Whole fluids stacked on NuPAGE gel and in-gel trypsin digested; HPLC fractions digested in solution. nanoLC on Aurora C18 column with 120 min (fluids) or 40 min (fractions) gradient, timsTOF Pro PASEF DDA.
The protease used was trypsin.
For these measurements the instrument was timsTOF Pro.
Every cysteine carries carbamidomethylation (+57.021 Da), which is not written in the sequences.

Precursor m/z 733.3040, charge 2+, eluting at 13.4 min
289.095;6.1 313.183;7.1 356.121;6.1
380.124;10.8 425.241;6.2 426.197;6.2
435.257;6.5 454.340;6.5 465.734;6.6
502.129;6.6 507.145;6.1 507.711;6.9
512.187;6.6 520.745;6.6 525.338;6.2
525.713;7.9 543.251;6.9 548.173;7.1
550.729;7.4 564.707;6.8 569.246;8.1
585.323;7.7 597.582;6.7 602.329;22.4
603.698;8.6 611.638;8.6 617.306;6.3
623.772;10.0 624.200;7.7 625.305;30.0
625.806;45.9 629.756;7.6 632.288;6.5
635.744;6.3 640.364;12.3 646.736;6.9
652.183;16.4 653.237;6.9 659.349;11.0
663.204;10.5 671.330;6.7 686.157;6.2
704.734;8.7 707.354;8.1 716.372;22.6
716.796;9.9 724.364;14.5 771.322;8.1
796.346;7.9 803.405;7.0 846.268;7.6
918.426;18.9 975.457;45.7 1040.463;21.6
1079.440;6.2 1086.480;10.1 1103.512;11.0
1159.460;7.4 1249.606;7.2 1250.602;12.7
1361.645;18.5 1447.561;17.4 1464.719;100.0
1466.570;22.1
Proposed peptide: DSCQGDSGGPVVCK
Match confidence: confident
Elemental formula: C56H92N18O24S2; Calculated mass: 1464.5973 Da; Precursor mass error: -2.6 ppm; Matched intensity: 25%
Ion assignments:
543.251	y11-H2O^2+
548.173	b5
602.329	y5
623.772	y12-NH3^2+
659.349	y6
663.204	b6
716.372	y7
803.405	y8
846.268	b9-H2O
918.426	y9
975.457	y10
1086.480	y11-NH3
1103.512	y11
1159.460	b12